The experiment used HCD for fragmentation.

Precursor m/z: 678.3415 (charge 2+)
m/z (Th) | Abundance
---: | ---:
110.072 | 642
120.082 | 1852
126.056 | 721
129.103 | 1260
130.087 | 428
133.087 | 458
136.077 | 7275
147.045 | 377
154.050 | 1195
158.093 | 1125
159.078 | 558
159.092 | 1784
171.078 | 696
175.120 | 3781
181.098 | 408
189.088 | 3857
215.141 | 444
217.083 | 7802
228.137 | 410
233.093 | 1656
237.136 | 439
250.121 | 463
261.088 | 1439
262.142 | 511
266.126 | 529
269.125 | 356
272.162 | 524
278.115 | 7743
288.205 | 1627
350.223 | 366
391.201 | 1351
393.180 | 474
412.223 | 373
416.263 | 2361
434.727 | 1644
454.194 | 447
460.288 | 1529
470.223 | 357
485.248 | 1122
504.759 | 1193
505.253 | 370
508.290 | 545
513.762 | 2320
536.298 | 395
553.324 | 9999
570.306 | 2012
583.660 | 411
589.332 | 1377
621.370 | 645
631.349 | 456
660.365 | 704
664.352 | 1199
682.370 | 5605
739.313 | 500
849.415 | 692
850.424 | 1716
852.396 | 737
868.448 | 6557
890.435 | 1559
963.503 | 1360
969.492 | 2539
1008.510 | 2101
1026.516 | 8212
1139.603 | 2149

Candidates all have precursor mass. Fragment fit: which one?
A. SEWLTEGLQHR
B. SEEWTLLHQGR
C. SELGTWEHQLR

Chosen: C (SELGTWEHQLR).

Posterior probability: 99%
Peak identities:
175.120,y1
288.205,y2
416.263,y3
553.324,y4
682.370,y5
868.448,y6
434.727,y6^2
969.492,y7
485.248,y7^2
1026.516,y8
513.762,y8^2
1139.603,y9
570.306,y9^2
217.083,b2
158.093,y1-NH3
536.298,y4-NH3
664.352,y5-H2O
1008.510,y8-H2O
504.759,y8-H2O^2
505.253,y8-NH3^2
470.223,b5-H2O
189.088,a2
159.078,int. GT
266.126,int. HQ
272.162,int. LGT
110.072,immonium H
159.092,immonium W